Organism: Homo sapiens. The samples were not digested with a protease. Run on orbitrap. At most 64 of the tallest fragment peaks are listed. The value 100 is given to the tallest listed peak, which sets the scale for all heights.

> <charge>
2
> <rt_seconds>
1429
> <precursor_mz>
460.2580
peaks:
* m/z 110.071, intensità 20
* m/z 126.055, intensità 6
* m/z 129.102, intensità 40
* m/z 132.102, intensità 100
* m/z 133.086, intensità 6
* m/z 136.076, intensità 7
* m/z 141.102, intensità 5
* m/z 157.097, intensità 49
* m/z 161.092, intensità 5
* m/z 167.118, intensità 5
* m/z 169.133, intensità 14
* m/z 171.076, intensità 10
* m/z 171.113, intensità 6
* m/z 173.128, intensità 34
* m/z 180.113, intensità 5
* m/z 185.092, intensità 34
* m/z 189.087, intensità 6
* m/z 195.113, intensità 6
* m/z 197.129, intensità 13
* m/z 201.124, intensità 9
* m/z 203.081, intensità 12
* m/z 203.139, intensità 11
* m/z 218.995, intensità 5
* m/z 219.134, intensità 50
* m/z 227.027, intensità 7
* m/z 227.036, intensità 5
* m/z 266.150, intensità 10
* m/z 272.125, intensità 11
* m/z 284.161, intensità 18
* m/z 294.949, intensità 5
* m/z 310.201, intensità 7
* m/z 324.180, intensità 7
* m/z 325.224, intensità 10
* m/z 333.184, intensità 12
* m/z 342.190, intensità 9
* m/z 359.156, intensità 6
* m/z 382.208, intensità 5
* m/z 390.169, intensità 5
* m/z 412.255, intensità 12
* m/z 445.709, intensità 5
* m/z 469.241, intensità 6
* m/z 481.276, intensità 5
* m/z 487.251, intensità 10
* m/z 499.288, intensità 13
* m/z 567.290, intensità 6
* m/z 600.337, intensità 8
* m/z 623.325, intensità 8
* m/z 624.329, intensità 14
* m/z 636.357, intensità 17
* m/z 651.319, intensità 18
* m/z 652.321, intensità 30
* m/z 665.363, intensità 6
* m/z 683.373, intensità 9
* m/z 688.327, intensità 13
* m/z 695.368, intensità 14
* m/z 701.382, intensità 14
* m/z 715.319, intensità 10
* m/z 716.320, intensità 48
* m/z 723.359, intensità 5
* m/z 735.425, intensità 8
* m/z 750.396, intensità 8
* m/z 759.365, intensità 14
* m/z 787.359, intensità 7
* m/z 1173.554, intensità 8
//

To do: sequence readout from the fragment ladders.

A neutral mass of 918.501 Da follows from the precursor at m/z 460.2580 with charge 2+.

y ions in order from the C-terminus, measured from water plus a proton (19.018):
y1 132.102: +113.084 = L/I
y2 219.134: +87.032 = S
y(n) 636.357: +417.223 = a stretch that the mass alone does not identify
y(n) 735.425: +99.068 = V
Spacing between the final y ion and MH+: 184.08 = possibly P + S (order not shown)

For the b series, read from the N-terminus and start from a proton (1.007):
b2 185.092: +184.085 = possibly P + S (order not shown)
b3 284.161: +99.069 = V
b4 412.255: +128.094 = K
b5 499.288: +87.033 = S
b6 600.337: +101.049 = T
b7 701.382: +101.045 = T
From the last b ion up to MH+ less water: 200.12 = possibly L/I + S, or T + V (order not shown)

These steps get as far as [184.085]VKSTTSL, leaving the gaps open. I and L are not distinguished.

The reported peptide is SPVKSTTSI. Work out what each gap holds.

Gap 184.085 -> SP (184.085)
Peptide mass: 918.502 Da (calculated).

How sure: 99%
What each peak is: y1+ 132.102, a2+ 157.097, internal ST-CO 161.092, internal PV-CO 169.133, internal ST-H2O 171.076, b2+ 185.092, internal ST 189.087, internal PV 197.129, y2-H2O+ 201.124, y2+ 219.134, b3-H2O+ 266.150, b3+ 284.161, internal PVK 325.224, b7-H2O++ 342.190, b4+ 412.255, b5-H2O+ 481.276, b5+ 499.288, b6+ 600.337, y6+ 636.357, b7-H2O+ 683.373, b7+ 701.382, y7+ 735.425